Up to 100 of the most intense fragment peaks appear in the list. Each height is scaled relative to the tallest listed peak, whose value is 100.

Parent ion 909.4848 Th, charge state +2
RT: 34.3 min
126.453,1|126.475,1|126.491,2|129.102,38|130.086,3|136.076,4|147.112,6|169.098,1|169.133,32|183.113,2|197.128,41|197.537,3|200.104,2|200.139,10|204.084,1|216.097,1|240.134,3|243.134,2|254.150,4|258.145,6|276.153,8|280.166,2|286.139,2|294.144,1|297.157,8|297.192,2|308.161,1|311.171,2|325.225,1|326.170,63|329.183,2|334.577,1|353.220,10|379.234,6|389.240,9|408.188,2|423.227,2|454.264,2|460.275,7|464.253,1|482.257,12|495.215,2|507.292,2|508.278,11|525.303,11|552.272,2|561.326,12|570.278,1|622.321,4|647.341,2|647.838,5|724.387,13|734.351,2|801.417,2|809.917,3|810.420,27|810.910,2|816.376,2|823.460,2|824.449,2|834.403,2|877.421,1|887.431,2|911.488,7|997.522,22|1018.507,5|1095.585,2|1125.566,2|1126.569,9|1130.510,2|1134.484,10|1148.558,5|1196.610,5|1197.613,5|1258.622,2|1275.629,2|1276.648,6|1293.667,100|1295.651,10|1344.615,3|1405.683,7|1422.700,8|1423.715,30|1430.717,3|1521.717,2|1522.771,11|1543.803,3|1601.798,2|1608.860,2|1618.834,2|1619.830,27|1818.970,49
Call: AKPVEPAQSSVYTALEK
Estimated confidence: secure
PTMs: none | Molecular formula: C81H132N20O27 | Matched intensity: 53% | Bonds covered: 14 of 16 | From protein: glucosamine-6-phosphate deaminase (SMACR_03835, A0A8S8ZHP8) | Position in protein: 318-334 | Species: Sordaria macrospora | Termini: one end was not made by the enzyme
What each peak is: 129.102 is y1-H2O, 130.086 is y1-NH3, 136.076 is Y immonium, 147.112 is y1, 183.113 is b2-NH3, 200.139 is b2, 258.145 is y2-H2O, 276.153 is y2, 280.166 is b3-NH3, 297.157 is int(PAQ), 297.192 is b3, 308.161 is int(PVE-H2O), 325.225 is int(KPV), 326.170 is int(PVE), 379.234 is b4-NH3, 389.240 is y3, 423.227 is int(PVEP), 454.264 is int(KPVE), 460.275 is y4, 507.292 is b5-H2O, 508.278 is b5-NH3, 525.303 is b5, 561.326 is y5, 622.321 is int(PVEPAQ), 647.341 is y12++, 724.387 is y6, 801.417 is y15-NH3++, 809.917 is y15++, 823.460 is y7, 997.522 is y9, 1125.566 is y10, 1196.610 is y11, 1197.613 is y11 13C, 1276.648 is y12-NH3, 1293.667 is y12, 1405.683 is y13-NH3, 1422.700 is y13, 1601.798 is y15-NH3, 1618.834 is y15

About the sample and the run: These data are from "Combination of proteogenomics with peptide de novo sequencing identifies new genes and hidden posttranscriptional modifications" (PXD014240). The biological material was derived from Sordaria macrospora. Experimental condition: strain: R19027 (wild type); genotype: wild type; genome: PRJNA391581; material: mycelium; time: 7 days; medium: BMM liquid medium; method: trypsin digestion, pH 8. Digestion enzyme: trypsin.